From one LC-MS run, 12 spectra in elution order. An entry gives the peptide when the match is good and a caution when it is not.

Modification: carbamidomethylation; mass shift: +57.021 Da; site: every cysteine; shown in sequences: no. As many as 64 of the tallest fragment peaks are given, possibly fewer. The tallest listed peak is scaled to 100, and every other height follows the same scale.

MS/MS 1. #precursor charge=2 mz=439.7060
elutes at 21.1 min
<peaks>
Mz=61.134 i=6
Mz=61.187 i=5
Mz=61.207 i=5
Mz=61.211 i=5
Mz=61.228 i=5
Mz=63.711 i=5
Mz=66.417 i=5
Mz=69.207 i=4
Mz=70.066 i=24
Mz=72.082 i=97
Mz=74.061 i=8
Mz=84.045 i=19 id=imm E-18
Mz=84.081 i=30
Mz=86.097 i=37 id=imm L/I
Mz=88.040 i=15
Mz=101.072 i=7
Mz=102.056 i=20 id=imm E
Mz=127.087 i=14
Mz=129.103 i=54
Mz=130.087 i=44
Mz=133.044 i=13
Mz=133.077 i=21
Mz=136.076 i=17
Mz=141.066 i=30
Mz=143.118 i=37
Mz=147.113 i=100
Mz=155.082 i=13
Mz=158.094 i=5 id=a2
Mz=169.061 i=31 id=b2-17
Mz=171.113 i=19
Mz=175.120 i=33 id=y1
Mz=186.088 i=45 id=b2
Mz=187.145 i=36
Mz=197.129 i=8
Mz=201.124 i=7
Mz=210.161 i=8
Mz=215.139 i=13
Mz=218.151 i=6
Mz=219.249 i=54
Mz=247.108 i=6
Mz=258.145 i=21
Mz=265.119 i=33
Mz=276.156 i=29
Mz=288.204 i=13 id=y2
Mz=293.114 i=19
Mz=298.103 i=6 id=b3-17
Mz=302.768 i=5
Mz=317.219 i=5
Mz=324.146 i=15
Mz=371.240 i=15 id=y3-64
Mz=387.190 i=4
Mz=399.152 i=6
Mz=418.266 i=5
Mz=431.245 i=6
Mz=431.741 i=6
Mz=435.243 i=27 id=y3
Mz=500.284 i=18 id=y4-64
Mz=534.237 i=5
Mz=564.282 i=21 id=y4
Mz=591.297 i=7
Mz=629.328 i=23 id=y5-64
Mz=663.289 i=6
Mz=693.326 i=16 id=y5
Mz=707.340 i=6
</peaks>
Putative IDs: {"ANEEM[Oxidation]IR": "very likely"}
Intensity explained: 27%; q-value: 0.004

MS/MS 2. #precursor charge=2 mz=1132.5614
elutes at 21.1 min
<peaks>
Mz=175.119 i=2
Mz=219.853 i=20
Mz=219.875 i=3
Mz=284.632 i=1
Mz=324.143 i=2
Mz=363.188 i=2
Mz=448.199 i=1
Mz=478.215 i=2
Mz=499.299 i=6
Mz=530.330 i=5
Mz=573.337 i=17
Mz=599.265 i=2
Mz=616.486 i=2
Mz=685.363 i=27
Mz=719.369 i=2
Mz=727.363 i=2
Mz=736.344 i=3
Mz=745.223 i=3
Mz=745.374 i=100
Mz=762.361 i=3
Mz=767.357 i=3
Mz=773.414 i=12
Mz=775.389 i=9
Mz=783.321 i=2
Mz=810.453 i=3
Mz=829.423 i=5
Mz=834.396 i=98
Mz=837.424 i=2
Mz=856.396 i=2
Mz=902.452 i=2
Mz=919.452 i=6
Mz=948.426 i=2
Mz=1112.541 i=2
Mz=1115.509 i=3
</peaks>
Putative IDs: not identified

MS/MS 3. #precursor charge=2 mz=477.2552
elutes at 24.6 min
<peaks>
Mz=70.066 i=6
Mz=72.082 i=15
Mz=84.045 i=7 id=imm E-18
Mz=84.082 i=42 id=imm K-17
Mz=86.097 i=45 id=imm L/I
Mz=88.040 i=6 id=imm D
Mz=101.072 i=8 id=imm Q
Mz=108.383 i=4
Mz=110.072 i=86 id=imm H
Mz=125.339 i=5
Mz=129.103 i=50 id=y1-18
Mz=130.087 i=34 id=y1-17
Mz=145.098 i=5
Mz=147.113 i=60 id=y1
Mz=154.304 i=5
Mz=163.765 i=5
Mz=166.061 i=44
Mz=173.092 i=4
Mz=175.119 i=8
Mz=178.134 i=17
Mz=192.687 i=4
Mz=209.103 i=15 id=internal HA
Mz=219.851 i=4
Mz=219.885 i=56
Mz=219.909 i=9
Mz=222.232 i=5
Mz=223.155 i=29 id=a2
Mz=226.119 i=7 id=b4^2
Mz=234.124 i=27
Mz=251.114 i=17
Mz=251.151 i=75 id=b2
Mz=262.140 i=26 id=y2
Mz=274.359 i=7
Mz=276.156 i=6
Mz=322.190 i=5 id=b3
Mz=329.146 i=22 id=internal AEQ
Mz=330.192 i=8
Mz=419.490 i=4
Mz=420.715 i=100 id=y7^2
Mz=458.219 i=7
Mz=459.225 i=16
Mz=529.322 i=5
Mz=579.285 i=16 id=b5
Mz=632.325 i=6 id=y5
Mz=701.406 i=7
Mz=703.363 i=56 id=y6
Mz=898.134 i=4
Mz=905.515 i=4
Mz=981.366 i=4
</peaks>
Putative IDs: {"LHAEQLDK": "very likely"}
Intensity explained: 69%; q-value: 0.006

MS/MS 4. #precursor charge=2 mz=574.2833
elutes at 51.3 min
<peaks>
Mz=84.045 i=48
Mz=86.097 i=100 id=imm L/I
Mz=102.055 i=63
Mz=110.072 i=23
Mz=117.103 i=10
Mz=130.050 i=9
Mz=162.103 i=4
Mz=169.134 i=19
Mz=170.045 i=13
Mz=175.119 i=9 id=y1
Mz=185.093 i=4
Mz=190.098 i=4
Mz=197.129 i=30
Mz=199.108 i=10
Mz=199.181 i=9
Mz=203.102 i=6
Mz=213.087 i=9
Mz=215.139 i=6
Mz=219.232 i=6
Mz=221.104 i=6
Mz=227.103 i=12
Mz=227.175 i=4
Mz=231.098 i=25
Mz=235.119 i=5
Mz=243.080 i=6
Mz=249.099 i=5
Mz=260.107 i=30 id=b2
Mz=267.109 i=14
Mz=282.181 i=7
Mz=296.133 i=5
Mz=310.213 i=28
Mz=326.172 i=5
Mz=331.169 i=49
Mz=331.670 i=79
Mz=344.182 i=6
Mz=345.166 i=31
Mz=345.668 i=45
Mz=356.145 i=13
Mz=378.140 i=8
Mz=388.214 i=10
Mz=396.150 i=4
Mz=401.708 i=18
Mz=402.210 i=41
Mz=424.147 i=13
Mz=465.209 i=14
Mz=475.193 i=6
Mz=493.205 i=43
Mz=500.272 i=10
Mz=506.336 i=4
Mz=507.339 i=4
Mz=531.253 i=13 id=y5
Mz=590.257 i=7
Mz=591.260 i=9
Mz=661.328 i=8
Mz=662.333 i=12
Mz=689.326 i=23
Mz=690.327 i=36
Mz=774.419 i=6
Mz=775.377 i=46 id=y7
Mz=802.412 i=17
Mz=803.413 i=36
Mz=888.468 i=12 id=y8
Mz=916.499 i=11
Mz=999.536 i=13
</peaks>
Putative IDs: {"VCLPFPGSDR": "likely"}

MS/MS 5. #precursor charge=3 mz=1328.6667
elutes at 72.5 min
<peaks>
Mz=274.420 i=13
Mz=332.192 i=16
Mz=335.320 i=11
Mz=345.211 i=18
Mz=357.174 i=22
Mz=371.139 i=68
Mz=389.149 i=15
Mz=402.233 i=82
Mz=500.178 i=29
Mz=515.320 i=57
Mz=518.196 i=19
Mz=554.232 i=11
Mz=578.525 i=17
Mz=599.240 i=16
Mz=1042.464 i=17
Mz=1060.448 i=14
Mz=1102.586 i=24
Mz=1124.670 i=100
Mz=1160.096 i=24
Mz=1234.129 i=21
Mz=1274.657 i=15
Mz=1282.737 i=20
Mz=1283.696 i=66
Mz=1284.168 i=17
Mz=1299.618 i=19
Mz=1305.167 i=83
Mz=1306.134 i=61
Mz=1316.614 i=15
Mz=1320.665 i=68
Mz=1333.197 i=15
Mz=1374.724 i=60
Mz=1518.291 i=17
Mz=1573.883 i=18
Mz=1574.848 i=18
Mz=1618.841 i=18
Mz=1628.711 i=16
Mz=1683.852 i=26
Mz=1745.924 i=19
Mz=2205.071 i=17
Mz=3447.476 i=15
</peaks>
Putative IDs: no confident match

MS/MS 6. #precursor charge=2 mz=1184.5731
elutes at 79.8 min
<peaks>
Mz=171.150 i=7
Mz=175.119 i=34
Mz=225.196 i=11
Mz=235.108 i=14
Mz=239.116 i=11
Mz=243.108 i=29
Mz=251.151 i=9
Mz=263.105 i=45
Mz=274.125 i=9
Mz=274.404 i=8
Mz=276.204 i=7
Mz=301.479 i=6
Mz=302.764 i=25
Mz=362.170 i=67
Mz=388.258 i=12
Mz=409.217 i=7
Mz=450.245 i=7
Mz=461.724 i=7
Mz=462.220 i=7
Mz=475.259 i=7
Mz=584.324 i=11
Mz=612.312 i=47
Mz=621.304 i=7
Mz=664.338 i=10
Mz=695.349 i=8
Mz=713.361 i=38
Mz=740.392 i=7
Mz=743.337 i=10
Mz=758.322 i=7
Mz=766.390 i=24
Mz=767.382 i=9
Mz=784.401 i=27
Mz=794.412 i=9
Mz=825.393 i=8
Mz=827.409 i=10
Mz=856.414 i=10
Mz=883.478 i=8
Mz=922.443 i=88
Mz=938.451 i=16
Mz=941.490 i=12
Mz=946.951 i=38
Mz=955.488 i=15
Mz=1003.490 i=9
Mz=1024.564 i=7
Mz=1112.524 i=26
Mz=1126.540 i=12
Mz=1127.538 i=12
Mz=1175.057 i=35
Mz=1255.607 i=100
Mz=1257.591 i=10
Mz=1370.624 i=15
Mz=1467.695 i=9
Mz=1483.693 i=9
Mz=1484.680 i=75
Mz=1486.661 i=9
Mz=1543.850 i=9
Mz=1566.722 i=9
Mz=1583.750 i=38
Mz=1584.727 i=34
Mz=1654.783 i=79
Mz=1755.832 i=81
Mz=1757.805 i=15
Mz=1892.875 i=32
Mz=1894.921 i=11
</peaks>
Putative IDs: not identified
Seems to contain ions of: DFVLHTAVNDGQEFSGSIFQR/2 at m/z 1184.08, with y1 175.119, b2 263.105, b3 362.170, y3 450.245, b5 612.312, b6 713.361, b7 784.401, y7 794.412, y8 941.490, y11 1255.607, y13 1484.680, y14 1583.750, y15 1654.783, y16 1755.832

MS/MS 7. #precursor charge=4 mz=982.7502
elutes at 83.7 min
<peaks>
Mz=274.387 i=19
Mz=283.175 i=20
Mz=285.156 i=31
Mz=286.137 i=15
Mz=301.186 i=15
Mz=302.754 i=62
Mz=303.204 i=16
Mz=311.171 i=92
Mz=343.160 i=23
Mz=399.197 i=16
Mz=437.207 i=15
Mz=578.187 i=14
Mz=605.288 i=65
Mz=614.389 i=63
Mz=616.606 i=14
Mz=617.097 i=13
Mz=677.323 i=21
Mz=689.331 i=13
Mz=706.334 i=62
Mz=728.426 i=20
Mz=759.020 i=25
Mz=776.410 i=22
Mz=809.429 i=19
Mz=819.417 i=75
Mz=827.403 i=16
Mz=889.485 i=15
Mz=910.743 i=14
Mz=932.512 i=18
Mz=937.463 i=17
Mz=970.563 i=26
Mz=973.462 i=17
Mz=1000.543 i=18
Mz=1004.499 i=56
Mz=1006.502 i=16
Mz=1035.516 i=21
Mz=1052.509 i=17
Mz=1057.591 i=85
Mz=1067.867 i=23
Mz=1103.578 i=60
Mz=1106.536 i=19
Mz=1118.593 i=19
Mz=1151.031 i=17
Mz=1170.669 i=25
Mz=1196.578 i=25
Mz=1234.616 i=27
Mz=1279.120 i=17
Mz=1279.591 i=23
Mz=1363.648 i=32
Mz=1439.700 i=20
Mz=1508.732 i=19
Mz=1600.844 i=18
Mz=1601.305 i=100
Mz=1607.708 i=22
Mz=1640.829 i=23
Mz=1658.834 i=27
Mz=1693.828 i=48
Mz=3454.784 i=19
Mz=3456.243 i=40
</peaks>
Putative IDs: no peptide assigned

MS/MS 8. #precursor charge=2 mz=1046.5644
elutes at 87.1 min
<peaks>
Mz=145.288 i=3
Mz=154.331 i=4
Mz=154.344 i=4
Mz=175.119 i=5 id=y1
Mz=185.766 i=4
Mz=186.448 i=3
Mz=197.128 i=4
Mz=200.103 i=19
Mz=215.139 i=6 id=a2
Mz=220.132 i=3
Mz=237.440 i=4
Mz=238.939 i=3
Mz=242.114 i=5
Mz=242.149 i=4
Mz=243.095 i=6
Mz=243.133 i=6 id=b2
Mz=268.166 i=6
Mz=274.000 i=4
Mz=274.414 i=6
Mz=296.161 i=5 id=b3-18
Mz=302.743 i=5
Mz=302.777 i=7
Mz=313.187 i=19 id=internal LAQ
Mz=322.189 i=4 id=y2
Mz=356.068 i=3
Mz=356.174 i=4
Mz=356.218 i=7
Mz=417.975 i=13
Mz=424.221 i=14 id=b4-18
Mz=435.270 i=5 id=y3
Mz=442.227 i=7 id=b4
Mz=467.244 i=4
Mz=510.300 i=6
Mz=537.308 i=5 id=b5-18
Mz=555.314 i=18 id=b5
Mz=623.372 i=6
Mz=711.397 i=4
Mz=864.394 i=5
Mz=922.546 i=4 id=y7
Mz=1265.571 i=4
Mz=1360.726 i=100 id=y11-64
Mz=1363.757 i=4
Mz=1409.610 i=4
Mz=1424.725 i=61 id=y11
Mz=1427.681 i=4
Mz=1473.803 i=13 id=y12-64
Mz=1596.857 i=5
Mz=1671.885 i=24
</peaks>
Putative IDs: {"ELAQLLPM[Oxidation]EENFLLLFR": "very likely"}
Intensity explained: 59%; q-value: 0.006

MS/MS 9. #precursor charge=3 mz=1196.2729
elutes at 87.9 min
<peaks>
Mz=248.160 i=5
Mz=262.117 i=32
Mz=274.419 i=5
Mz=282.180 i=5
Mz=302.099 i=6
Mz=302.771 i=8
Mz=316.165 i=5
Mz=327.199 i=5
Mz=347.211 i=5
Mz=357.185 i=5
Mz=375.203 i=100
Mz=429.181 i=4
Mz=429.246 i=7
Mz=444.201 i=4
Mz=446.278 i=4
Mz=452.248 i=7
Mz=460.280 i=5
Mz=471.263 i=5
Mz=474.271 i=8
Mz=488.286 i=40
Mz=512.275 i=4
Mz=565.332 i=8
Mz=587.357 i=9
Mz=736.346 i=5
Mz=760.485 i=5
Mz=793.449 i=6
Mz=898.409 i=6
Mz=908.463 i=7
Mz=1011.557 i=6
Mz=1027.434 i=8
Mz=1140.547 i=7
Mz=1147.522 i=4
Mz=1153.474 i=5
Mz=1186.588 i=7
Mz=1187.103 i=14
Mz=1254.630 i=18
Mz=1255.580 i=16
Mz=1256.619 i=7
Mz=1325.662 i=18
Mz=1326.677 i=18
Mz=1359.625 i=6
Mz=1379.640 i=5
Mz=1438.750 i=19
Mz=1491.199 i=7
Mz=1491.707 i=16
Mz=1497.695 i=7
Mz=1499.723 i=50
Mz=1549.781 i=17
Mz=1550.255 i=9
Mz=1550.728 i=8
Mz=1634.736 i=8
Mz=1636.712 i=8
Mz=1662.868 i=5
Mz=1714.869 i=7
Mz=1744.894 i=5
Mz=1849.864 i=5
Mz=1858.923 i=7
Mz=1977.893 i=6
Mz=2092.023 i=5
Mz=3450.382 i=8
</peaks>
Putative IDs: unassigned
Seems to contain ions of: NFILVPIAFVNEHIETLHELDIEYCDELAK/3 at m/z 1195.61, with b2 262.117, b3 375.203, y4 460.280, b4 488.286, b5 587.357, y8 1027.434, y13 1634.736

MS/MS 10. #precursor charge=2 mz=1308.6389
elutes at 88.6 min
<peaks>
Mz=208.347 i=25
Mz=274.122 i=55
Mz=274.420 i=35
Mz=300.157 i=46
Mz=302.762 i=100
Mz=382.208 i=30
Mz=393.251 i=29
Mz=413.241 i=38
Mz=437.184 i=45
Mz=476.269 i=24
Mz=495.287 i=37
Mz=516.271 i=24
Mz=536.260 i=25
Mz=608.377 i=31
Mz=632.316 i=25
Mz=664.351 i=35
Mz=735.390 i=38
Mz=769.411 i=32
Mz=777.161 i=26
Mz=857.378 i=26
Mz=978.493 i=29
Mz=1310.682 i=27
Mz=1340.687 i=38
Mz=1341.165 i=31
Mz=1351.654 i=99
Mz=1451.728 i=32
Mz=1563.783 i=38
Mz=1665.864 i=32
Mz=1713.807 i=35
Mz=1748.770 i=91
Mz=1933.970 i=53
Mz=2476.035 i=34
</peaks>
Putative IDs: not identified

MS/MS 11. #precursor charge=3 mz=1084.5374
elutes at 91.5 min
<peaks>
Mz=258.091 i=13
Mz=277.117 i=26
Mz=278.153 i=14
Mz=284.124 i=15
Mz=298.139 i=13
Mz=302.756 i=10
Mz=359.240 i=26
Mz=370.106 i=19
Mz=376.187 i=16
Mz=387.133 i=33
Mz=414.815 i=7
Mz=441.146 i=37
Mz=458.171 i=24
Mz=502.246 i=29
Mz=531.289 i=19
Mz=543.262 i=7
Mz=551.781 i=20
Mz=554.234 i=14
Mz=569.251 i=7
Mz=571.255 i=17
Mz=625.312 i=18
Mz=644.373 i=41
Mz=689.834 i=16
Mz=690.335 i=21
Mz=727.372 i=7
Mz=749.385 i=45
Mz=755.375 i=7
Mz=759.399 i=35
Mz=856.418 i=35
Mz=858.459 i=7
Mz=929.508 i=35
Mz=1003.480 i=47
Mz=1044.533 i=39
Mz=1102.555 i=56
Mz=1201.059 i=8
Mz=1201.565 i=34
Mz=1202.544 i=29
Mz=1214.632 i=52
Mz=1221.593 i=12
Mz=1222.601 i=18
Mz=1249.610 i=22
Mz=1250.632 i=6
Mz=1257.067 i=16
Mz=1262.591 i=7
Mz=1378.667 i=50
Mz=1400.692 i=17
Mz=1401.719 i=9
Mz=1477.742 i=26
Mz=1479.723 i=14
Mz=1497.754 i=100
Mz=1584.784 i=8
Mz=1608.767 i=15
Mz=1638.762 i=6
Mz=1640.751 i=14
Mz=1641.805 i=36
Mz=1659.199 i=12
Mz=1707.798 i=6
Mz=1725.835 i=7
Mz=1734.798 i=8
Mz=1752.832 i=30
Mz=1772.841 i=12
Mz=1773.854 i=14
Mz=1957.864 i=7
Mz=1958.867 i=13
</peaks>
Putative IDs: none found

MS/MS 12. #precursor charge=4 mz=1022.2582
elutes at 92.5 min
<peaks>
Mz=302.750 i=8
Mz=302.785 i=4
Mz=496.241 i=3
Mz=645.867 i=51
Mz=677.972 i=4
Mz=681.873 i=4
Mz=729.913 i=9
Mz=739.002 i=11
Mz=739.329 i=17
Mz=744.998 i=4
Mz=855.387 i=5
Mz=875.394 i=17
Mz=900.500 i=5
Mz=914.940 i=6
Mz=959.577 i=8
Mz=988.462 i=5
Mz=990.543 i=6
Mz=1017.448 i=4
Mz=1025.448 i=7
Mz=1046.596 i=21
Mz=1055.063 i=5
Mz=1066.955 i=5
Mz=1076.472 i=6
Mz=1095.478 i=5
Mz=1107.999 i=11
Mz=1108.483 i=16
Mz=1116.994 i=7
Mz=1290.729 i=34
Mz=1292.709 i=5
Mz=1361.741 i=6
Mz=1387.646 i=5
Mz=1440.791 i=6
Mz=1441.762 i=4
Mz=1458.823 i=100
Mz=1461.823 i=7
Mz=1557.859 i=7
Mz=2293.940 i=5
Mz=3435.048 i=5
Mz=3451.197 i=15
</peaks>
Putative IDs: no reliable match

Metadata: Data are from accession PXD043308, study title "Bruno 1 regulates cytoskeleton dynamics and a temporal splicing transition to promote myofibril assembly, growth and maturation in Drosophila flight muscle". The sample analysed here came from Drosophila melanogaster. Recorded for this sample: material: flight muscle. Proteolysis was carried out with trypsin. Setup: Q Exactive HF, HCD.